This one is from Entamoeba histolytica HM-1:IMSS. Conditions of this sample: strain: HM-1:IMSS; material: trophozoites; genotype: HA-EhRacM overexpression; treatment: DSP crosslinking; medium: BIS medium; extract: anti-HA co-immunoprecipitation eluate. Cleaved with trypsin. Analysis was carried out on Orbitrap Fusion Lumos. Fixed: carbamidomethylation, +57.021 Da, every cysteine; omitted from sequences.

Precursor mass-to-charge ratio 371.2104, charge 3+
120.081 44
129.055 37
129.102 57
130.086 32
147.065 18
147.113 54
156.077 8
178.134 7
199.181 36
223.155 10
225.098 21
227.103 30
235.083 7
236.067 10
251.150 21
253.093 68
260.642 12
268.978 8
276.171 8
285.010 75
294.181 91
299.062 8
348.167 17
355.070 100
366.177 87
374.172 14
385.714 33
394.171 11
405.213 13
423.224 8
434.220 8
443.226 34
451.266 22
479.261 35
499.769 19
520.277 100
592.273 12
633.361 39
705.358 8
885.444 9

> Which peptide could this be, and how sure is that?
LIDHLPEFK
P(correct): 0.99
Close rivals: -

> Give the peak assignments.
y4 520.277 | y2 294.181 | int(IDH) 366.177 | int(DH) 253.093 | y1-H2O 129.102 | y1 147.113 | imm F 120.081 | y5 633.361 | a2 199.181 | b4 479.261 | y7++ 443.226 | y6++ 385.714 | y1-NH3 130.086 | int(PE) 227.103 | a4 451.266 | int(DH-CO) 225.098 | int(HL) 251.150 | y8++ 499.769 | int(PEF) 374.172 | y3-H2O 405.213 | y4++ 260.642 | int(HL-CO) 223.155 | y7 885.444 | y7-H2O++ 434.220 | y3 423.224 | y2-H2O 276.171